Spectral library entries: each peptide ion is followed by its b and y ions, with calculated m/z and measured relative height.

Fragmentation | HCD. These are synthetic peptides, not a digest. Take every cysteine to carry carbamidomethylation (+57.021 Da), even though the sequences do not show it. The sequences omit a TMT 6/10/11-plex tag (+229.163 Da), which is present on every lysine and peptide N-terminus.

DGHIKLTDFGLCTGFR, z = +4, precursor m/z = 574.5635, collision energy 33
#1 175.119 ... 16% (y1+)
#2 270.142 ... 27% (b3++)
#3 320.647 ... 19% (y5++)
#4 322.187 ... 5% (y2+)
#5 326.684 ... 8% (b4++)
#6 337.211 ... 65% (b5+++)
#7 345.197 ... 11% (b1+)
#8 374.906 ... 32% (b6+++)
#9 377.189 ... 5% (y6++)
#10 379.209 ... 30% (y3+)
#11 402.219 ... 5% (b2+)
#12 408.589 ... 8% (b7+++)
#13 446.931 ... 100% (b8+++)
#14 480.257 ... 59% (y4+)
#15 495.954 ... 19% (b9+++)
#16 505.313 ... 30% (b5++)
#17 514.961 ... 100% (b10+++)
#18 539.278 ... 35% (b3+)
#19 552.656 ... 11% (b11+++)
#20 561.855 ... 16% (b6++)
#21 612.379 ... 8% (b7++)
#22 640.287 ... 92% (y5+)
#23 652.362 ... 5% (b4+)
#24 669.893 ... 57% (b8++)
#25 743.427 ... 14% (b9++)
#26 753.371 ... 16% (y6+)
#27 771.938 ... 68% (b10++)
#28 810.393 ... 27% (y7+)
#29 822.443 ... 8% (y12++)
#30 828.480 ... 19% (b11++)
#31 957.461 ... 11% (y8+)
#32 1072.488 ... 8% (y9+)
#33 1173.536 ... 3% (y10+)

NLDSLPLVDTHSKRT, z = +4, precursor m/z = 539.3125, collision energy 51
#1 276.167 ... 2% (y2+)
#2 317.216 ... 2% (y3++)
#3 344.213 ... 45% (b1+)
#4 429.261 ... 8% (y5++)
#5 457.297 ... 24% (b2+)
#6 479.785 ... 18% (y6++)
#7 537.299 ... 5% (y7++)
#8 572.324 ... 100% (b3+)
#9 586.833 ... 7% (y8++)
#10 643.375 ... 6% (y9++)
#11 659.356 ... 39% (b4+)
#12 691.901 ... 4% (y10++)
#13 720.457 ... 2% (y4+)
#14 772.440 ... 5% (b5+)
#15 857.515 ... 2% (y5+)
#16 958.563 ... 2% (y6+)
#17 1073.590 ... 1% (y7+)

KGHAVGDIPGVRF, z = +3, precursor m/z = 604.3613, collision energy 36
#1 166.086 ... 3% (y1+)
#2 288.169 ... 1% (y5++)
#3 294.218 ... 3% (b1++)
#4 322.187 ... 1% (y2+)
#5 322.728 ... 4% (b2++)
#6 391.258 ... 33% (b3++)
#7 426.776 ... 31% (b4++)
#8 476.311 ... 17% (b5++)
#9 478.277 ... 1% (y4+)
#10 504.821 ... 5% (b6++)
#11 562.335 ... 100% (b7++)
#12 575.330 ... 16% (y5+)
#13 587.428 ... 2% (b1+)
#14 618.877 ... 22% (b8++)
#15 644.450 ... 1% (b2+)
#16 667.403 ... 1% (b9++)
#17 688.414 ... 39% (y6+)
#18 695.914 ... 10% (b10++)
#19 745.448 ... 6% (b11++)
#20 803.441 ... 2% (y7+)
#21 860.462 ... 10% (y8+)
#22 959.531 ... 7% (y9+)
#23 1030.568 ... 5% (y10+)
#24 1224.648 ... 2% (y12+)

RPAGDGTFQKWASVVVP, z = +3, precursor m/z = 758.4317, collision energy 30
#1 116.071 ... 23% (y1+)
#2 215.139 ... 10% (y2+)
#3 363.708 ... 11% (b5++)
#4 386.271 ... 2% (b1+)
#5 726.410 ... 5% (b5+)
#6 758.935 ... 100% (b10++)
#7 851.975 ... 1% (b11++)
#8 887.494 ... 6% (b12++)
#9 931.010 ... 10% (b13++)
#10 980.544 ... 24% (b14++)
#11 1030.078 ... 42% (b15++)
#12 1079.612 ... 20% (b16++)

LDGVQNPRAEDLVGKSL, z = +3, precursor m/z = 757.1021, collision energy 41
#1 132.102 ... 2% (y1+)
#2 219.134 ... 4% (y2+)
#3 343.254 ... 40% (b1+)
#4 458.281 ... 100% (b2+)
#5 515.303 ... 48% (b3+)
#6 545.321 ... 3% (y8++)
#7 555.317 ... 12% (b8++)
#8 576.392 ... 11% (y3+)
#9 614.371 ... 54% (b4+)
#10 633.413 ... 63% (y4+)
#11 655.357 ... 10% (b10++)
#12 707.417 ... 13% (y11++)
#13 712.870 ... 78% (b11++)
#14 732.482 ... 35% (y5+)
#15 742.430 ... 48% (b5+)
#16 764.438 ... 5% (y12++)
#17 769.412 ... 8% (b12++)
#18 818.946 ... 4% (b13++)
#19 828.468 ... 11% (y13++)
#20 845.566 ... 37% (y6+)
#21 847.457 ... 3% (b14++)
#22 856.473 ... 52% (b6+)
#23 878.002 ... 2% (y14++)
#24 906.512 ... 32% (y15++)
#25 953.525 ... 3% (b7+)
#26 960.593 ... 11% (y7+)
#27 964.026 ... 8% (y16++)
#28 1089.635 ... 6% (y8+)
#29 1160.672 ... 9% (y9+)
#30 1424.733 ... 7% (b11+)

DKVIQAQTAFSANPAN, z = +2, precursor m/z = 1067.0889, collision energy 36
#1 133.061 ... 10% (y1+)
#2 204.098 ... 18% (y2+)
#3 301.151 ... 95% (y3+)
#4 345.197 ... 17% (b1+)
#5 415.194 ... 8% (y4+)
#6 671.908 ... 83% (b8++)
#7 702.455 ... 22% (b2+)
#8 707.427 ... 100% (b9++)
#9 780.961 ... 57% (b10++)
#10 801.523 ... 33% (b3+)
#11 824.477 ... 34% (b11++)
#12 859.996 ... 6% (b12++)
#13 894.994 ... 4% (y15++)
#14 914.608 ... 31% (b4+)
#15 917.017 ... 19% (b13++)
#16 1042.666 ... 31% (b5+)
#17 1113.703 ... 21% (b6+)
#18 1241.762 ... 15% (b7+)
#19 1342.809 ... 9% (b8+)
#20 1413.847 ... 9% (b9+)
#21 1560.915 ... 4% (b10+)

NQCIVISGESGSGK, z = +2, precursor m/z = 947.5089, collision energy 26
#1 344.213 ... 21% (b1+)
#2 376.276 ... 49% (y1+)
#3 433.297 ... 13% (y2+)
#4 472.272 ... 17% (b2+)
#5 577.351 ... 25% (y4+)
#6 632.302 ... 27% (b3+)
#7 664.383 ... 35% (y5+)
#8 745.386 ... 59% (b4+)
#9 844.455 ... 81% (b5+)
#10 850.447 ... 51% (y7+)
#11 937.479 ... 100% (y8+)
#12 957.539 ... 77% (b6+)
#13 1044.571 ... 31% (b7+)
#14 1050.563 ... 84% (y9+)
#15 1149.631 ... 47% (y10+)
#16 1230.635 ... 23% (b9+)
#17 1262.715 ... 16% (y11+)
#18 1422.746 ... 27% (y12+)
#19 1550.805 ... 21% (y13+)

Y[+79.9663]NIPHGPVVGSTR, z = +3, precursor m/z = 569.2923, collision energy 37
#1 175.119 ... 24% (y1+)
#2 358.208 ... 4% (y7++)
#3 420.220 ... 15% (y4+)
#4 455.249 ... 8% (y9++)
#5 467.723 ... 33% (b5++)
#6 473.200 ... 4% (b1+)
#7 496.234 ... 19% (b6++)
#8 503.775 ... 7% (y10++)
#9 519.289 ... 22% (y5+)
#10 587.243 ... 52% (b2+)
#11 594.294 ... 9% (b8++)
#12 618.357 ... 14% (y6+)
#13 643.828 ... 3% (b9++)
#14 672.339 ... 41% (b10++)
#15 700.327 ... 100% (b3+)
#16 715.410 ... 50% (y7+)
#17 772.431 ... 88% (y8+)
#18 797.380 ... 6% (b4+)
#19 909.490 ... 18% (y9+)
#20 934.439 ... 5% (b5+)
#21 991.460 ... 3% (b6+)
#22 1006.543 ... 10% (y10+)

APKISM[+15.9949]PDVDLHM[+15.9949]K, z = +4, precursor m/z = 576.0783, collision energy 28
#1 301.207 ... 8% (b1+)
#2 330.689 ... 48% (y3++)
#3 376.276 ... 20% (y1+)
#4 387.231 ... 100% (y4++)
#5 434.805 ... 4% (b4++)
#6 444.744 ... 4% (y5++)
#7 478.321 ... 5% (b5++)
#8 494.278 ... 31% (y6++)
#9 523.311 ... 35% (y2+)
#10 551.838 ... 28% (b6++)
#11 593.667 ... 20% (b12+++)
#12 600.318 ... 4% (y8++)
#13 642.679 ... 7% (b13+++)
#14 657.878 ... 31% (b8++)
#15 660.370 ... 9% (y3+)
#16 667.702 ... 3% (y13+++)
#17 707.412 ... 4% (b9++)
#18 764.926 ... 70% (b10++)
#19 821.468 ... 20% (b11++)